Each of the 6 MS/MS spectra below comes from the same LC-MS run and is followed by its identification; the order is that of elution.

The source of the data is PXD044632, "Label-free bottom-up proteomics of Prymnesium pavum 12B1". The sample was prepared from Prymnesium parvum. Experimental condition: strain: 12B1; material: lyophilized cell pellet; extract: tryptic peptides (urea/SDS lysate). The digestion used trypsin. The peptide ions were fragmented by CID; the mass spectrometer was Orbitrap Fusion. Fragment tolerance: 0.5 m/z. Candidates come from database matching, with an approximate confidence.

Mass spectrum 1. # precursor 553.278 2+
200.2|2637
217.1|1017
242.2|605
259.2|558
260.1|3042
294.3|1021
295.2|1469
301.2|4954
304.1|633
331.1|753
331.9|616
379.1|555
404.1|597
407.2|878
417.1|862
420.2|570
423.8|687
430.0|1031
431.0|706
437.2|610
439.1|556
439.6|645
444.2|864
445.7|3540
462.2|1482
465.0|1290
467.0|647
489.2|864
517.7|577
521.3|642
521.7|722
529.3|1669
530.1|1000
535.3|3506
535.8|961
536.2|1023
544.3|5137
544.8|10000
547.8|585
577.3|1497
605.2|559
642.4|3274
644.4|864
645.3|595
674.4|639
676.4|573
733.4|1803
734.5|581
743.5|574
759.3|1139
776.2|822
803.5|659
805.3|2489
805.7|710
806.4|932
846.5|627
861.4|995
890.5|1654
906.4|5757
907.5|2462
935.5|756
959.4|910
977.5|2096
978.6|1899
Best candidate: AKFDDVEPGK
How sure: 99%
Other possibilities: none in contention
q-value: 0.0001
From protein: Cupin type-1 domain-containing protein (AB1Y20_016033, A0AB34K2E6)
Observed mass: 1104.541 Da
Explained peaks:
| m/z | ion |
|---|---|
| 301.2 | y(3) |
| 529.3 | y(5) |
| 644.4 | y(6) |
| 759.3 | y(7) |
| 906.4 | y(8) |
| 200.2 | b(2) |
| 462.2 | b(4) |
| 577.3 | b(5) |
| 676.4 | b(6) |
| 805.3 | b(7) |
| 959.4 | b(9) |
| 444.2 | b(4)-H2O |
| 544.3 | precursor-H2O++ |
| 907.5 | y(8) 13C |

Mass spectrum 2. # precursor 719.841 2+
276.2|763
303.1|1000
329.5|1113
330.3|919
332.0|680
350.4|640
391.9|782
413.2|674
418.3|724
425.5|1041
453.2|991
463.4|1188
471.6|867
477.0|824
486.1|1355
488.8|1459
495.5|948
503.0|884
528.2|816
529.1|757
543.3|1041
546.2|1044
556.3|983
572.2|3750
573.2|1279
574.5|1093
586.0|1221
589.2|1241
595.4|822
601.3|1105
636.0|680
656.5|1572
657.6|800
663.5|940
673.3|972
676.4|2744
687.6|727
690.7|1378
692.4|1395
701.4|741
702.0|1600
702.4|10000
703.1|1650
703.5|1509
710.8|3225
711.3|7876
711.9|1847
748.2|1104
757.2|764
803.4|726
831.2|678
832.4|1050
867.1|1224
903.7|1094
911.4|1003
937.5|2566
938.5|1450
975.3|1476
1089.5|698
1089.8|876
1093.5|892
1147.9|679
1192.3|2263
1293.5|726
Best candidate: YSVNGSGTTPEAQK
How sure: 90%
Other possibilities: none in contention
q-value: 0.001
From protein: CS domain-containing protein (AB1Y20_019554, A0AB34JUF1)
Observed mass: 1437.667 Da
Explained peaks:
| m/z | ion |
|---|---|
| 572.2 | y(5) |
| 673.3 | y(6) |
| 831.2 | y(8) |
| 975.3 | y(10) |
| 1089.5 | y(11) |
| 867.1 | b(9) |
| 1093.5 | b(11) |
| 757.2 | y(7)-NH3 |
| 332.0 | b(3)-H2O |
| 503.0 | b(5)-H2O |
| 748.2 | b(8)-H2O |
| 710.8 | precursor-H2O++ |
| 573.2 | y(5) 13C |

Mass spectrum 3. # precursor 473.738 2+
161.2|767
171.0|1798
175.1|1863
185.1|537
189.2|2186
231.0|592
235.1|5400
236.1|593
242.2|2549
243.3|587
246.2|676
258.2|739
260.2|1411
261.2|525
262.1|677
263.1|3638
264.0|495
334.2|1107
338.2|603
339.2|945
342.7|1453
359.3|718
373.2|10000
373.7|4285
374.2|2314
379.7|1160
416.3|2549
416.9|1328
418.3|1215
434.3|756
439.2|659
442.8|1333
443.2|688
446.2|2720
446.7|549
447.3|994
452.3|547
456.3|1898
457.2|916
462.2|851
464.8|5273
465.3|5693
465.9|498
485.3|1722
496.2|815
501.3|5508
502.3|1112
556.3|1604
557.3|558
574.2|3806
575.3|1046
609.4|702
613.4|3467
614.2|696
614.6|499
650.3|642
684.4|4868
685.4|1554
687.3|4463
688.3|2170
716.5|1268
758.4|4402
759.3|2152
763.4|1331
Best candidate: TSAWQPTR
How sure: 99%
Other possibilities: none in contention
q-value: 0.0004
From protein: EF-hand domain-containing protein (AB1Y20_020046, A0AB34JW43)
Observed mass: 945.461 Da
Explained peaks:
| m/z | ion |
|---|---|
| 175.1 | y(1) |
| 373.2 | y(3) |
| 501.3 | y(4) |
| 687.3 | y(5) |
| 758.4 | y(6) |
| 379.7 | y(6)++ |
| 189.2 | b(2) |
| 260.2 | b(3) |
| 446.2 | b(4) |
| 574.2 | b(5) |
| 258.2 | y(2)-H2O |
| 171.0 | b(2)-H2O |
| 161.2 | a(2) |
| 242.2 | b(3)-H2O or y(4)-H2O++ |
| 464.8 | precursor-H2O++ |
| 502.3 | y(4) 13C |
| 575.3 | b(5) 13C |
| 688.3 | y(5) 13C |
| 759.3 | y(6) 13C |

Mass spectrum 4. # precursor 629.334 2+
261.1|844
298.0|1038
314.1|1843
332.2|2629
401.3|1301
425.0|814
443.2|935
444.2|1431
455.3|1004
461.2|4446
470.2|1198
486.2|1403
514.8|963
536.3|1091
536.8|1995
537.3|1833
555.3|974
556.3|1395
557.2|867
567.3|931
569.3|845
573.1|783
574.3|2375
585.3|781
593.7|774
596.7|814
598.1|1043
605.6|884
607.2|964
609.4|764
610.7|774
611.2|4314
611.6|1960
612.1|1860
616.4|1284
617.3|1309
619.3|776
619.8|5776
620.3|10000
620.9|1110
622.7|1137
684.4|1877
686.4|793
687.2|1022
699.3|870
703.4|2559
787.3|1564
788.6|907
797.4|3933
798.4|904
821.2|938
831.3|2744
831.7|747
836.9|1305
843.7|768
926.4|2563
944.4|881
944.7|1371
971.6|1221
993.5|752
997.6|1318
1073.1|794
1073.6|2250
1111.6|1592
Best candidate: ALELQEIEANK
How sure: 99%
Other possibilities: none in contention
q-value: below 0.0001
From protein: Pre-mRNA-splicing factor RBM22 (AB1Y20_009276, A0AB34K1M0)
Observed mass: 1256.653 Da
Explained peaks:
| m/z | ion |
|---|---|
| 261.1 | y(2) |
| 332.2 | y(3) |
| 461.2 | y(4) |
| 574.3 | y(5) |
| 703.4 | y(6) |
| 831.3 | y(7) |
| 1073.6 | y(9) |
| 593.7 | y(10)++ |
| 314.1 | b(3) |
| 555.3 | b(5) |
| 684.4 | b(6) |
| 797.4 | b(7) |
| 997.6 | b(9) |
| 1111.6 | b(10) |
| 443.2 | y(4)-H2O |
| 686.4 | y(6)-NH3 |
| 537.3 | b(5)-H2O or y(9)++ |
| 620.3 | precursor-H2O++ |
| 798.4 | b(7) 13C |

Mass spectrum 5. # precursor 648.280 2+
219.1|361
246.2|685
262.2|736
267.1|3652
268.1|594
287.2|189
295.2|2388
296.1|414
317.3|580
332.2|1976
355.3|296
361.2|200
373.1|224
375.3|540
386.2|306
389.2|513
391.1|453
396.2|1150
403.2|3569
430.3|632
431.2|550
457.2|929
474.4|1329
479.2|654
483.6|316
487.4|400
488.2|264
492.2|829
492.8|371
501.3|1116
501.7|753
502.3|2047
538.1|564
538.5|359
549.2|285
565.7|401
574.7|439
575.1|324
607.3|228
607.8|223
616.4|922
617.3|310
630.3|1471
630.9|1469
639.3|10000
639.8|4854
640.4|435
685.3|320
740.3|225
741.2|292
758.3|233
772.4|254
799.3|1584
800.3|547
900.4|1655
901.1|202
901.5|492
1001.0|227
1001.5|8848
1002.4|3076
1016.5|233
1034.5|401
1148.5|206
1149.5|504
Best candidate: FFTTNM[Oxidation]FEDK
How sure: 99%
Other possibilities: none in contention
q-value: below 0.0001
From protein: Light-harvesting complex protein (AB1Y20_000956, A0AB34K6U6)
Observed mass: 1294.545 Da
Explained peaks:
| m/z | ion |
|---|---|
| 262.2 | y(2) |
| 391.1 | y(3) |
| 685.3 | y(5) |
| 799.3 | y(6) |
| 900.4 | y(7) |
| 1001.5 | y(8) |
| 501.3 | y(8)++ |
| 1148.5 | y(9) |
| 295.2 | b(2) |
| 396.2 | b(3) |
| 758.3 | b(6) |
| 1034.5 | b(8) |
| 1149.5 | b(9) |
| 373.1 | y(3)-H2O |
| 492.2 | y(8)-H2O++ |
| 479.2 | b(4)-H2O |
| 740.3 | b(6)-H2O |
| 741.2 | b(6)-NH3 |
| 1016.5 | b(8)-H2O |
| 267.1 | a(2) |
| 639.3 | precursor-H2O++ |
| 800.3 | y(6) 13C |
| 1002.4 | y(8) 13C |

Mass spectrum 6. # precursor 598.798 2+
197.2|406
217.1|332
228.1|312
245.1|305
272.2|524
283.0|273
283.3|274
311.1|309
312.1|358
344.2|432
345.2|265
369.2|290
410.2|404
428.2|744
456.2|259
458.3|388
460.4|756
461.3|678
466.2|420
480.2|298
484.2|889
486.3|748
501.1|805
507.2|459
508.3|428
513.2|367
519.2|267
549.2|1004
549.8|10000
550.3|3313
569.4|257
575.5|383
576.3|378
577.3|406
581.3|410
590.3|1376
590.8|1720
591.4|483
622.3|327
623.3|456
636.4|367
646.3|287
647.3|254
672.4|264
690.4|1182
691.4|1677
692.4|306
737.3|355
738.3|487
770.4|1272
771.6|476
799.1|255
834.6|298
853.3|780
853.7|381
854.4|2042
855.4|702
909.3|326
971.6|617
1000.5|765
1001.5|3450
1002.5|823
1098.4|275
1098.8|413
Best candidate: VPFYDDTIAR
How sure: 90%
Other possibilities: none in contention
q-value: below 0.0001
From protein: Uncharacterized protein (AB1Y20_009101, A0AB34K402)
Observed mass: 1195.581 Da
Explained peaks:
| m/z | ion |
|---|---|
| 460.4 | y(4) |
| 690.4 | y(6) |
| 853.3 | y(7) |
| 1000.5 | y(8) |
| 501.1 | y(8)++ |
| 549.2 | y(9)++ |
| 197.2 | b(2) |
| 344.2 | b(3) |
| 507.2 | b(4) |
| 622.3 | b(5) |
| 737.3 | b(6) |
| 672.4 | y(6)-H2O |